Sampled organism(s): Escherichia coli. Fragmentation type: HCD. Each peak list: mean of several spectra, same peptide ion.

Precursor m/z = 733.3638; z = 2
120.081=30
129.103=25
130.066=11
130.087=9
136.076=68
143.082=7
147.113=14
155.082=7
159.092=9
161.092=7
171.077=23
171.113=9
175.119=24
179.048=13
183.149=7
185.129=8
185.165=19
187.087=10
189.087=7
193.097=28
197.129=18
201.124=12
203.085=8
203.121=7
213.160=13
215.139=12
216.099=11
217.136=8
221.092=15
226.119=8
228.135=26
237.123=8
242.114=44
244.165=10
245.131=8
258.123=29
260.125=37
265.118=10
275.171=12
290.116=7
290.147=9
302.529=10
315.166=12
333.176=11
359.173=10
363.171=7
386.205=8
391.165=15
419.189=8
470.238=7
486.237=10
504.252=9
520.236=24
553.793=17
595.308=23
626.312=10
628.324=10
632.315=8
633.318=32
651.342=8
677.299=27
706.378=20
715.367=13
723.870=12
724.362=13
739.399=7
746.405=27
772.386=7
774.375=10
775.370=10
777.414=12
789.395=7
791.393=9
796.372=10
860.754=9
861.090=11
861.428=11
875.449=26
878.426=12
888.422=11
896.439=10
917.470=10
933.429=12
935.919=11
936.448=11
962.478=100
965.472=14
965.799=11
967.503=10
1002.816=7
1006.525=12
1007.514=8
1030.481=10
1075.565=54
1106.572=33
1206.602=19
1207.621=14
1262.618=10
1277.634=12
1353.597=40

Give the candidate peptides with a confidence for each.
TSAMLSEIITEDR
Confidence: 99%

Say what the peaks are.
ion	m/z
a2	161.092
b2-H2O	171.077
y1	175.119
b2	189.087
b3-H2O	242.114
b3	260.125
internal SAM	290.116
y2	290.147
a4	363.171
b4	391.165
y3	419.189
b5-H2O	486.237
b5	504.252
y4	520.236
y5	633.318
prec-H2O 2+	724.362
y6	746.405
y7	875.449
y8	962.478
y9	1075.565
y10	1206.602
y10 iso1	1207.621
y11	1277.634

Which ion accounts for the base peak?
The signal at m/z 962.478 corresponds to y8, namely the last 8 residues (SEIITEDR), charge 1+.